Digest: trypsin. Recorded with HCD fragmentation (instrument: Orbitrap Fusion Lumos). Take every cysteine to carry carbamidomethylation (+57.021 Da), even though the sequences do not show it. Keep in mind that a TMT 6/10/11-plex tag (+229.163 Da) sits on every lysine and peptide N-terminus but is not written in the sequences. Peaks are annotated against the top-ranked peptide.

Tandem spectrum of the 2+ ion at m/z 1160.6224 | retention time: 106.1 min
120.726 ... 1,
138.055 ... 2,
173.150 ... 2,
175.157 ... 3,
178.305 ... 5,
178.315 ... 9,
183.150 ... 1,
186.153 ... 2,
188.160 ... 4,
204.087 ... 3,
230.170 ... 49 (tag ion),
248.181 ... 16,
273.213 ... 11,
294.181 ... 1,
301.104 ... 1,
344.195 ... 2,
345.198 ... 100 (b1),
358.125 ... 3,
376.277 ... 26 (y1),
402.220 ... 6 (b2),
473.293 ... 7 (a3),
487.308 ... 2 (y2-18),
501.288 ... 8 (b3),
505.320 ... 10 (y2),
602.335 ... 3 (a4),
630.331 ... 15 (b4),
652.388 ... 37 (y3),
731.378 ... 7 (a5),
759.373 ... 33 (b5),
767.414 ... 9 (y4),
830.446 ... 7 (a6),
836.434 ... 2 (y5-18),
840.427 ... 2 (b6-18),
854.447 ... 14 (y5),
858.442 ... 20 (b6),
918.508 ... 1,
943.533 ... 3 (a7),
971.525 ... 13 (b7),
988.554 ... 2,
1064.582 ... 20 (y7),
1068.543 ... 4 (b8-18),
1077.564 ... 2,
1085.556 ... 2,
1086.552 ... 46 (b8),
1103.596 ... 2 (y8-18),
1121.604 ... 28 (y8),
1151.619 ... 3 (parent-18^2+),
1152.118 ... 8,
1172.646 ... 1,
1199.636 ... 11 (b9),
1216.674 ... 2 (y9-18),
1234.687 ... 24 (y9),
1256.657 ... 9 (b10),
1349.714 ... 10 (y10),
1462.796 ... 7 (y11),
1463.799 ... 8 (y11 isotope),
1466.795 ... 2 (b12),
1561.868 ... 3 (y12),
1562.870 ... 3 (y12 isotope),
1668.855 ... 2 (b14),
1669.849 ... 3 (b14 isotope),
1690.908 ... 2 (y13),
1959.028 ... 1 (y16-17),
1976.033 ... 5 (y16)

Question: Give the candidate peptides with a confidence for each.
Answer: N(+0.98)GVEEVLDLGPLSDFEK 99%

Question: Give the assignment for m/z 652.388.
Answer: Identity of m/z 652.388: y3 - the last 3 residues (FEK), charge 1+.

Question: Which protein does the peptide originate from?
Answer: Malate dehydrogenase 1, mitochondrial (At1g53240, Q9ZP06), residues 302 to 318 (not unique: other genes encoding it, 6).

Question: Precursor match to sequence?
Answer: Compared with the calculated m/z (1160.6199), the error amounts to +2.2 ppm.

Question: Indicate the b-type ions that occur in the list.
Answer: b1, b2, b3, b4, b5, b6, b7, b8, b9, b10, b12 and b14.